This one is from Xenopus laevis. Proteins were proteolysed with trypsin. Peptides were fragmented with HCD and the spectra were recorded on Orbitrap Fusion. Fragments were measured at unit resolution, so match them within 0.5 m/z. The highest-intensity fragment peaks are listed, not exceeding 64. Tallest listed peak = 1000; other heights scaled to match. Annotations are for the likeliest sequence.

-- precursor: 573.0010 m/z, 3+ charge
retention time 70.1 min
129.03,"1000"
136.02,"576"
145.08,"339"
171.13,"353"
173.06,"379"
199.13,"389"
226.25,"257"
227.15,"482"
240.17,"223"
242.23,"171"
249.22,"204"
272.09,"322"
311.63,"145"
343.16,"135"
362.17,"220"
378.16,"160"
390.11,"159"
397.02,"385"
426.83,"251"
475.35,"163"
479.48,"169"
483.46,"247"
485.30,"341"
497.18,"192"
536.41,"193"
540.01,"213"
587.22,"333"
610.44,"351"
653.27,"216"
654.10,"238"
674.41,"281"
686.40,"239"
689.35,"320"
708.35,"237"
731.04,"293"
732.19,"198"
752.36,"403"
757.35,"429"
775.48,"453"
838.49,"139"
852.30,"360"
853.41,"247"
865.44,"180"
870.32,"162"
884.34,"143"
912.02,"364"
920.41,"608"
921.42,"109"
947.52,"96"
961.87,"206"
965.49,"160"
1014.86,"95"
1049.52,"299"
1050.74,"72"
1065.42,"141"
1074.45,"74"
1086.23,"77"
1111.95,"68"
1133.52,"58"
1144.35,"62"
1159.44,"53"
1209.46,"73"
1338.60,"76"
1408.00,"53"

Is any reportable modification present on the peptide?
Nope.

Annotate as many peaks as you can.
129.03 y1-H2O or b2^2+; 136.02 imm(Y); 240.17 b2-NH3; 362.17 y3; 426.83 y7^2+; 475.35 y4; 483.46 y8^2+; 653.27 b6; 689.35 y6; 731.04 y13^2+; 752.36 b7; 852.30 y7; 853.41 y7 isotope; 865.44 b8; 947.52 y8-H2O; 965.49 y8; 1338.60 b12-NH3

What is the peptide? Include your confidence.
{"KQPALDVLYDVIKSK": "99%"}

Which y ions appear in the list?
y3, y4, y6, y7, y8 and y13.

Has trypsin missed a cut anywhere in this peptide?
Yes, 2: after K1 and K13.

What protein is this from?
Eukaryotic translation initiation factor 3 subunit A (eif3a, A2VD00), residues 24 to 38; number of other genes with the same peptide: 2.